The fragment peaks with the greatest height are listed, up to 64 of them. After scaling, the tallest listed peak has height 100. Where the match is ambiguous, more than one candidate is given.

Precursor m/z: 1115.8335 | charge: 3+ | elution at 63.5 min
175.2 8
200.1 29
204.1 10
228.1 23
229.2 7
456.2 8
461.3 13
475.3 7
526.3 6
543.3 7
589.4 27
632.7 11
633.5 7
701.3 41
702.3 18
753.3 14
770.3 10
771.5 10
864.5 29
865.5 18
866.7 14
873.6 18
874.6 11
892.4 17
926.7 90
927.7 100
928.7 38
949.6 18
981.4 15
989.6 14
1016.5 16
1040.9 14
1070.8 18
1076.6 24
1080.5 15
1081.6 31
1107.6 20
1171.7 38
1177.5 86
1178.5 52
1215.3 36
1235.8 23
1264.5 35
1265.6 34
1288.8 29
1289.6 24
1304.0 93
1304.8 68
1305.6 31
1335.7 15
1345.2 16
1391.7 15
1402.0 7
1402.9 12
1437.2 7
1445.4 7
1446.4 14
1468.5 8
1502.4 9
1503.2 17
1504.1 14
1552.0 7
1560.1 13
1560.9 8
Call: NLNNSNLFSPVNHDSEDLASPSEYPENGER (prob. 99%)
Mods: none
Formula: C140H209N41O55
Calculated monoisotopic mass: 3344.4818 Da
Explained intensity: 45%
Backbone bonds with an ion: 18 of 29
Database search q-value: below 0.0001
Peaks accounted for: 1177.5 [y10], 1178.5 [y10 isotope], 701.3 [y6], 1171.7 [y21 2+], 1215.3 [y22 2+], 1264.5 [y11], 1265.6 [y11 isotope], 200.1 [a2], 1288.8 [y23 2+], 864.5 [y7], 589.4 [y10 2+], 228.1 [b2], 702.3 [y6 isotope], 949.6 [b17 2+], 865.5 [y7 isotope], 892.4 [b16 2+], 1016.5 [y18 2+], 1345.2 [y24 2+], 1080.5 [y9], 1335.7 [y12], 753.3 [b7-NH3], 1560.1 [y28 2+], 770.3 [b7], 456.2 [b4], 175.2 [y1], 1402.0 [y25 2+], 475.3 [y4], 543.3 [b5], 526.3 [b5-NH3]

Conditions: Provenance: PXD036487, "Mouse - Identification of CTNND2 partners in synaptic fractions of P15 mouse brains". In terms of species, the sample is from Mus musculus. Brain subcellular fractionation gave CHAPS-solubilised synaptic membranes; co-IP used anti-CTNND2 or IgG cross-linked to protein G magnetic beads; on-bead trypsin/LysC digestion; C18 StageTip desalting; LC-MS/MS on an Orbitrap Fusion. Recorded for this sample: strain: Swiss; material: brain synaptic membrane fraction; time: postnatal day 15. The protease used was trypsin. Measured on Orbitrap Fusion (HCD). Fragments were measured at unit resolution, so match them within 0.5 m/z.